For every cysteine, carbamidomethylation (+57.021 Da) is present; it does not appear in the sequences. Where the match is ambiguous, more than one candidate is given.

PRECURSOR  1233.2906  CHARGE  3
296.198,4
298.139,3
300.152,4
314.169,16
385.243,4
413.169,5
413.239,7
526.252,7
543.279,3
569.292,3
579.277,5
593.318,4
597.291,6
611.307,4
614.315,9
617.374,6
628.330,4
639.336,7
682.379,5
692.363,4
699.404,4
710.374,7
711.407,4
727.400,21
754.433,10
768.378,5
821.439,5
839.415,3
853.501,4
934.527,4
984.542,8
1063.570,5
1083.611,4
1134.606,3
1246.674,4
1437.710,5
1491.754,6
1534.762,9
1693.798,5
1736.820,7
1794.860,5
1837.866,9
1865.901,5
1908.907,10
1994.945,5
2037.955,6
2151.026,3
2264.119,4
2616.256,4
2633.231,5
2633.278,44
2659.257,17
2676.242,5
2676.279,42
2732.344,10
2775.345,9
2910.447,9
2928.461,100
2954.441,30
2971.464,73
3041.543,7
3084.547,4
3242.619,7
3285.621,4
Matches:
1. LAEVSNLPVVPAEDLIEATSDCGAYVMVHSALK[+43.0058]R (prob. 85%)
2. something else (prob. 15%)
Modifications: carbamylation on K33
Elemental formula: C160H261N43O53S2
Calculated monoisotopic mass: 3696.8491 Da
Error: +0.2 ppm
Share of listed intensity explained: 57%
Observed mass: 3696.850 Da
Order not fixed by the main ion series: L1-E3, S5-N6, P11-D14, S20-D21, C22-A24, S30-R34
Assignments:
mz,ion
296.198,int PVV
298.139,int PAE
300.152,int AEV
314.169,b3
385.243,a4
413.169,int PAED
413.239,b4
526.252,int PAEDL
597.291,b6-NH3
614.315,b6
617.374,y5
639.336,int PAEDLI
699.404,a7
710.374,b7-NH3
727.400,b7
754.433,y6
853.501,y7
984.542,y8
1083.611,y9
1246.674,y10
1437.710,y26^2+
1534.762,y13
1736.820,y15
1837.866,y16
1908.907,y17
2037.955,y18
2151.026,y19
2264.119,y20
2659.257,y24-NH3
2676.279,y24
2775.345,y25
2954.441,y27-NH3
2971.464,y27
3084.547,y28
3285.621,y30

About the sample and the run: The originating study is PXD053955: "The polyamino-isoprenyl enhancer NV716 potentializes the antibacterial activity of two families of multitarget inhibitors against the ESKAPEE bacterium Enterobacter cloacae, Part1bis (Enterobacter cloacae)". Sample source (organism): Enterobacter cloacae. Experimental condition: strain: ATCC 23355; material: cell lysate; extract: streptavidin enrichment of click-labelled proteins. Protease for the digest: trypsin. Instrument: Q Exactive Plus. Charge deconvolution was applied to those fragments whose charge was readable.